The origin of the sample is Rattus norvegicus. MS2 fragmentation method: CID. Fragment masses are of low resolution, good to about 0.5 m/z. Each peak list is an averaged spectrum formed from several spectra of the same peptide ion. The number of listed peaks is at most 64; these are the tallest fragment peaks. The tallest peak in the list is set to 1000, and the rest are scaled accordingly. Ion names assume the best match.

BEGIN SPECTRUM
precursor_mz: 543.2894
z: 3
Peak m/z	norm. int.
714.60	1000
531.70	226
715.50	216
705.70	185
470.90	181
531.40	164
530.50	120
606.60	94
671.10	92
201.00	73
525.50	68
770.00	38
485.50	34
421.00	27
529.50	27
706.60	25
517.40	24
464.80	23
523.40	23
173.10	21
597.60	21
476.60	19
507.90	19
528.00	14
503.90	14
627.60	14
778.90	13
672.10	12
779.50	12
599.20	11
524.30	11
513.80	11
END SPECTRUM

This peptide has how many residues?
14 amino acid residues.

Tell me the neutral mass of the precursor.
The calculation (m/z − 1.00728) × 3 returns 1626.846 Da.

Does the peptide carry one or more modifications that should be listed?
The answer is no.

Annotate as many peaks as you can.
[(173.10, "a2"), (201.00, "b2"), (421.00, "y7++"), (485.50, "y8++"), (606.60, "y10++"), (671.10, "y11++"), (705.70, "y12-H2O++ or y12-NH3++"), (714.60, "y12++"), (770.00, "y13-H2O++")]

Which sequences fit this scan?
AESEELEIQKPQVK
ID confidence: near certain

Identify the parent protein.
SRC kinase signaling inhibitor 1 (Srcin1, Q9QXY2), residues 1075 to 1088.

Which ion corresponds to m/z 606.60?
For m/z 606.60, the assignment is y10++: the last 10 residues (ELEIQKPQVK), charge 2+.

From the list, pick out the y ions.
y7, y8, y10, y11 and y12.

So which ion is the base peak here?
m/z 714.60 corresponds to y12++, i.e. the last 12 residues (SEELEIQKPQVK), charge 2+.